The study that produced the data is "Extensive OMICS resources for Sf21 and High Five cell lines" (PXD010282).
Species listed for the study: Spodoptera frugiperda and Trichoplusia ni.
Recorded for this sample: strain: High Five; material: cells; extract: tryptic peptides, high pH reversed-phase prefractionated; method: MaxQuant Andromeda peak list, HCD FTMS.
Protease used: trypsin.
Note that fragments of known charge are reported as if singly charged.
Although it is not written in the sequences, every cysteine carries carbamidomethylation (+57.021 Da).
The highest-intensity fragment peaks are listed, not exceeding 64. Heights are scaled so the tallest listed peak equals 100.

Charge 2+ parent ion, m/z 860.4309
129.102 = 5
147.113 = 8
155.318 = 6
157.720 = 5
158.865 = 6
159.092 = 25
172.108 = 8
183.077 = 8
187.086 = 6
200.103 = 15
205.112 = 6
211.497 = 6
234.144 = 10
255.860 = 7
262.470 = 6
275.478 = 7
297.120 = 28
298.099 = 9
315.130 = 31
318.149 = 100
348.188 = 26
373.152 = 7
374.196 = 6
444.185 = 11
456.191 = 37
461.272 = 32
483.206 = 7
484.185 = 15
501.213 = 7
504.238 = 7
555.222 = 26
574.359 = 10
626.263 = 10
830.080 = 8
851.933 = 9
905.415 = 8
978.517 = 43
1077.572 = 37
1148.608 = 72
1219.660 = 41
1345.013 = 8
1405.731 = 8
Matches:
1. QADWAAVDSTTLLNSK (confident, 99%)
Elemental formula: C74H118N20O27
Monoisotopic mass: 1718.8475 Da
Precursor mass error: -0.2 ppm
Backbone bonds with an ion: 11 of 15
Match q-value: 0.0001
Protein's organism: Trichoplusia ni
Measured neutral mass: 1718.847 Da
Labelled peaks:
| m/z | ion |
|---|---|
| 147.11 | y1 |
| 234.14 | y2 |
| 348.19 | y3 |
| 461.27 | y4 |
| 574.36 | y5 |
| 978.52 | y9 |
| 1077.57 | y10 |
| 1148.61 | y11 |
| 1219.66 | y12 |
| 1405.73 | y13 |
| 200.10 | b2 |
| 315.13 | b3 |
| 501.21 | b4 |
| 129.10 | y1-H2O |
| 183.08 | b2-NH3 |
| 297.12 | b3-H2O |
| 298.10 | b3-NH3 |
| 483.21 | b4-H2O |
| 484.19 | b4-NH3 |
| 555.22 | b5-NH3 |
| 626.26 | b6-NH3 |
| 172.11 | a2 |
| 851.93 | precursor-NH3(2+) |
| 373.15 | ADW internal |
| 444.19 | ADWA internal |
| 159.09 | immonium W |